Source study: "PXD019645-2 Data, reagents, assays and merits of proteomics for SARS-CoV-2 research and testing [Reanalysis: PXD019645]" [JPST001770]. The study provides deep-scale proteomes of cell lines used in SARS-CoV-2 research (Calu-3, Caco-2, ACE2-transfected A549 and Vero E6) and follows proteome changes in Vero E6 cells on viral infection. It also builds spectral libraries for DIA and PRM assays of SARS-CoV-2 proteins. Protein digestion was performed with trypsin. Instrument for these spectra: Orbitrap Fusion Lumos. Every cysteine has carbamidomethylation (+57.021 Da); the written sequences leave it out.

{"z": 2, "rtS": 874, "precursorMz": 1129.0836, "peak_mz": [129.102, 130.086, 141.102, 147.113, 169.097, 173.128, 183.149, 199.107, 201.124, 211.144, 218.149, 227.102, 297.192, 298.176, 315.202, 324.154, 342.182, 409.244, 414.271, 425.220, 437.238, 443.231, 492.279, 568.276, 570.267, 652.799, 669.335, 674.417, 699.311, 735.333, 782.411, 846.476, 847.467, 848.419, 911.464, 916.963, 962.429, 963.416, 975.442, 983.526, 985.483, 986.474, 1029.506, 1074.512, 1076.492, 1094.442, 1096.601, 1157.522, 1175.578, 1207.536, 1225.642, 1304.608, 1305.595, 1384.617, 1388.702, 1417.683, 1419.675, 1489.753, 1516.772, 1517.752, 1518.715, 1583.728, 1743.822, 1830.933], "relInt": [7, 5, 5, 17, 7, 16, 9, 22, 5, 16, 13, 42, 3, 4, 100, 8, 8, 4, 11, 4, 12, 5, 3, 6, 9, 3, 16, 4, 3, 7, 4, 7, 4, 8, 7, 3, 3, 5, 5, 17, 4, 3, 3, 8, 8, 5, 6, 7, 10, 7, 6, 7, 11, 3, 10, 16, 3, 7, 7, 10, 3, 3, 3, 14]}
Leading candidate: SLPEPLMTYELHGDFIVPAK, 0.99
Mods: none; Molecular formula: C105H161N23O30S; Theoretical neutral mass: 2256.1500 Da; Matched intensity: 67%; Cleavages seen: 14 of 19; Stretches of unproven order: S1-L2, P5-M7, G13-D14, F15-I16
Fragment matches: 129.102: y1-H2O, 130.086: y1-NH3, 141.102: internal PA-CO, 147.113: y1, 169.097: internal PA, 173.128: a2, 183.149: internal LP-CO, 199.107: internal PE-CO, 201.124: b2, 211.144: internal LP, 218.149: y2, 227.102: internal PE, 297.192: y3-H2O, 298.176: b3, 315.202: y3, 324.154: internal PEP, 342.182: internal PLM, 414.271: y4, 437.238: internal LPEP, 443.231: internal PLMT, 568.276: internal PEPLM, 674.417: y6, 735.333: internal PLMTYE, 846.476: y8, 983.526: y9, 1096.601: y10, 1225.642: y11, 1388.702: y12, 1489.753: y13, 1583.728: b14, 1830.933: y16